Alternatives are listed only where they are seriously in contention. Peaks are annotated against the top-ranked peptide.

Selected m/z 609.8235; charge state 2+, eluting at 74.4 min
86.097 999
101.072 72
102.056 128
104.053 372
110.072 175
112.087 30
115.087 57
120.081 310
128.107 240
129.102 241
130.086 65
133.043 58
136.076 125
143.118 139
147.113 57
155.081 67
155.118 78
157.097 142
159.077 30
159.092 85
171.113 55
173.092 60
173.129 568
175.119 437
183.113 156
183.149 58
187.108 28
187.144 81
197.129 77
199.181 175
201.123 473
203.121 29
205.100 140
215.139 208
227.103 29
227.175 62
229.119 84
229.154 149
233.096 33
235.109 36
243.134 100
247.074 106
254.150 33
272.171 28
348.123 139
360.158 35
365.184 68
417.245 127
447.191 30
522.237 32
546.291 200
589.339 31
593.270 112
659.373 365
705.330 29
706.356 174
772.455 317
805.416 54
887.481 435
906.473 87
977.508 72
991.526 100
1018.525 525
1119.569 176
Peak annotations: 175.119 y1 +R, 417.245 y3 +LE, 546.291 y4 +E, 659.373 y5 +L, 772.455 y6 +L, 887.481 y7 +D, 1018.525 y8 +M, 1119.569 y9 +T, 201.123 b2 +VT, 447.191 b4 +MD, 183.113 b2-H2O, 173.129 a2, 199.181 int. LL-CO, 205.100 int. TM-CO, 215.139 int. LE-CO, 227.175 int. LL, 229.119 int. DL, 233.096 int. TM, 243.134 int. LE, 247.074 int. MD, 348.123 int. TMD, 360.158 int. MDL, 86.097 L/I immonium, 102.056 E immonium, 104.053 M immonium, 112.087 R-NH3 immonium
Peptide: VTMDLLELER
How sure: 0.99
Modified residues: none; Formula: C52H91N13O18S; Calculated mass: 1217.6326 Da; Share of listed intensity explained: 66%; Bonds covered: 8 of 9; Protein match: histidine kinase (MXAN_6029, Q1CZK9); Residues: 25-34; Observed mass: 1217.632 Da; Residues whose order the peaks leave open: L8-E9

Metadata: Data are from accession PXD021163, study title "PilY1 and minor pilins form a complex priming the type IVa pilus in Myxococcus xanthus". Organism: Myxococcus xanthus DK 1622. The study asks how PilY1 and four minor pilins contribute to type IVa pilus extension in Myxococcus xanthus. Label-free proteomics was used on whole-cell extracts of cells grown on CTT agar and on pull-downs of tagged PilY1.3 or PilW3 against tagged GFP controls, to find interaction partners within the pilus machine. Sample details: strain: DK1622 derivative. Proteins were digested with trypsin. Instrument: Q Exactive.